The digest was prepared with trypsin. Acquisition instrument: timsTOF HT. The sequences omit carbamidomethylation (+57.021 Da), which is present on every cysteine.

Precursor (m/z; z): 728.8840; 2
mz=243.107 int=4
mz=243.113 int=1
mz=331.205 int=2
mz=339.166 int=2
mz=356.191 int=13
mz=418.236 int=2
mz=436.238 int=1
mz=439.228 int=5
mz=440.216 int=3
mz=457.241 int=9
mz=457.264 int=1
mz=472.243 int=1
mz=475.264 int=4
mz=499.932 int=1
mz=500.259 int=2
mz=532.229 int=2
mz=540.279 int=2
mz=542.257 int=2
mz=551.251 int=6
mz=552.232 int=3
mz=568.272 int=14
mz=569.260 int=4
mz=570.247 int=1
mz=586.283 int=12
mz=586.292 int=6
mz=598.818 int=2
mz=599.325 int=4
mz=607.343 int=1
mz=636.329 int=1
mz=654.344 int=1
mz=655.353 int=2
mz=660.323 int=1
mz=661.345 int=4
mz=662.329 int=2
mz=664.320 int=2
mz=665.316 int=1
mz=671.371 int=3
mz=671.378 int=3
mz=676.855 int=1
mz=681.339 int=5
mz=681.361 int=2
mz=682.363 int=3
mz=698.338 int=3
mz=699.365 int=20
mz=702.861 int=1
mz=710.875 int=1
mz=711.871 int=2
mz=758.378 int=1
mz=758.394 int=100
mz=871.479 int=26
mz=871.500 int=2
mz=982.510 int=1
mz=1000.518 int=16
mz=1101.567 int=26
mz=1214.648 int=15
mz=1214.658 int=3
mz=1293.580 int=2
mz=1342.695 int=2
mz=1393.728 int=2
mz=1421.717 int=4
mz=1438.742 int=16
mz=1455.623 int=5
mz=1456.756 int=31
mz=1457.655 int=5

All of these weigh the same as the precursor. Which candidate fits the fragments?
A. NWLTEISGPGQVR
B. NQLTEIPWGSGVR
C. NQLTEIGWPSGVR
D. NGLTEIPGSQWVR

Choose B, NQLTEIPWGSGVR. The b and y ions that match come to 1 for A, 17 for B, 14 for C and 1 for D.

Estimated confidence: 99%
Fragment matches: y7 758.394, precursor 1456.756, y8 871.479, y10 1101.567, b6 699.365, y9 1000.518, y11 1214.648, b5-H2O 568.272, b3 356.191, b5 586.283, b4 457.241, b4-H2O 439.228, y11-NH3++ 599.325, y5 475.264, y6 661.345, b2 243.107, b5-NH3 569.260, b4-NH3 440.216, a6 671.371, b3-NH3 339.166, y12 1342.695, y11-H2O++ 598.818, b6-H2O 681.361, y4 418.236, y3 331.205, y8++ 436.238, internal LTEI 457.264, b8 982.510